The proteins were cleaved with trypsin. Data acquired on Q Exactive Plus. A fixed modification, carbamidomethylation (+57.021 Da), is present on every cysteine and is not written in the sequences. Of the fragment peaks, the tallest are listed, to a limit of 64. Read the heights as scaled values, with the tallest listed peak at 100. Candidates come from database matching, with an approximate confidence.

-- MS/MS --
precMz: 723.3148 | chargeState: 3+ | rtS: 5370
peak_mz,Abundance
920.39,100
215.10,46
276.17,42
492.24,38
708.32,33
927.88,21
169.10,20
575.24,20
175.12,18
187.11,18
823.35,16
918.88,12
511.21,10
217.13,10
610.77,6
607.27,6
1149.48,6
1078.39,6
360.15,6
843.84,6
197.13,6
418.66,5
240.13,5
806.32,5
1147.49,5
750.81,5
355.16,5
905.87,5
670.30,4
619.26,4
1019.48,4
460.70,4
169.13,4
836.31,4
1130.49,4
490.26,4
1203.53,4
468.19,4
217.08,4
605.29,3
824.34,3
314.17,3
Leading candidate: VDVPAADLSDQVPDTDSETR and a calcium ion in place of two protons (+37.947 Da), position not fixed by the fragments, 0.90
What each peak is:
175.12 → y1
276.17 → y2
492.24 → y4
607.27 → y5
708.32 → y6
823.35 → y7
920.39 → y8
460.70 → y8++
750.81 → y13++
843.84 → y15++
927.88 → y17++
215.10 → b2
314.17 → b3
1149.48 → b11
806.32 → y7-NH3
1130.49 → y10-NH3
918.88 → y17-H2O++
187.11 → a2
169.10 → int PA
169.13 → int VP-CO
197.13 → int VP
217.08 → int DT
240.13 → int PAA
355.16 → int PAAD